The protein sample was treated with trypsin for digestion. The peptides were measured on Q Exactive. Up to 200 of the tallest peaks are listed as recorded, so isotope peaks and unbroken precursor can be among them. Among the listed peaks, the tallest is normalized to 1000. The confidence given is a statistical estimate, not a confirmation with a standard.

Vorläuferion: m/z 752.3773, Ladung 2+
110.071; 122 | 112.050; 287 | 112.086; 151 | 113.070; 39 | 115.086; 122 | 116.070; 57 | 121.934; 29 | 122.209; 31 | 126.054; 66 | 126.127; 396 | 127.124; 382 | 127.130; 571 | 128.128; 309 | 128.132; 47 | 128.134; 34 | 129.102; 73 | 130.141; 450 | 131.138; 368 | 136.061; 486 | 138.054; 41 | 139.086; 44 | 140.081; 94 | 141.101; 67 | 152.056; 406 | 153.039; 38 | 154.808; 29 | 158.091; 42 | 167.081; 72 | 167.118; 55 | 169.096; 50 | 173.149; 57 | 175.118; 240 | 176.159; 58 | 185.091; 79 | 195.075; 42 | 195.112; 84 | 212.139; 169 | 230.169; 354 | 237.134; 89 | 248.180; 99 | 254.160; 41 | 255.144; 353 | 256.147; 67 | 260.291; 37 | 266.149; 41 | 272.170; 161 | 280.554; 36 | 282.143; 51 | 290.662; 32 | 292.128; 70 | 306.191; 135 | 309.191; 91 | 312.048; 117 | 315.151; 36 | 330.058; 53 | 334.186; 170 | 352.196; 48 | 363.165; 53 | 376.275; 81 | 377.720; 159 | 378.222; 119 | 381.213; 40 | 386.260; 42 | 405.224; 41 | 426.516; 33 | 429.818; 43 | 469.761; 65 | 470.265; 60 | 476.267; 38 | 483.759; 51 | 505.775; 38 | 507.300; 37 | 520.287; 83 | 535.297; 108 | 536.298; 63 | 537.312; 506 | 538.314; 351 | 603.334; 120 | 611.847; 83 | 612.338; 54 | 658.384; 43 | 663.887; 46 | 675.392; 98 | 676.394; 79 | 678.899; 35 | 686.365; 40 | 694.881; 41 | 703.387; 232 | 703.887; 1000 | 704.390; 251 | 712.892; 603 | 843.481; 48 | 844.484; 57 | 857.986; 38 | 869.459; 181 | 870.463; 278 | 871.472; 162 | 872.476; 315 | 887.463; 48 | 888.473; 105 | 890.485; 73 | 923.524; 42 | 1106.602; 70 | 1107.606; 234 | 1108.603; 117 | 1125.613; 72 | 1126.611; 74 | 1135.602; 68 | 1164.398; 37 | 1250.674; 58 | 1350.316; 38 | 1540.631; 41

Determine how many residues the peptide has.
Number of residues: 14.

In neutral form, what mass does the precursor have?
A neutral mass of 1502.740 Da follows from (m/z − 1.00728) × 2.

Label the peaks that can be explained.
112.09 imm R-17, 126.13 reporter, 127.12 reporter, 127.13 reporter, 128.13 reporter, 128.13 reporter, 128.13 reporter, 130.14 reporter, 131.14 reporter, 158.09 y1-17, 167.08 b2-18, 175.12 y1, 185.09 b2, 254.16 y2-18, 255.14 y2-17, 256.15 y2-17+i, 266.15 int APP, 272.17 y2, 282.14 b3, 352.20 b7^2, 483.76 b10-98^2, 507.30 a5, 520.29 y5-17, 535.30 b5, 536.30 b5+i, 537.31 y5, 538.31 y5+i, 675.39 a7, 676.39 a7+i, 686.37 b7-17, 703.39 b7, 869.46 b9-98

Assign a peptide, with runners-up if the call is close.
{"[Acetyl]-AAPPRPAPS[Phospho]PPAPR": "99%"}

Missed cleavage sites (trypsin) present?
Zero missed sites.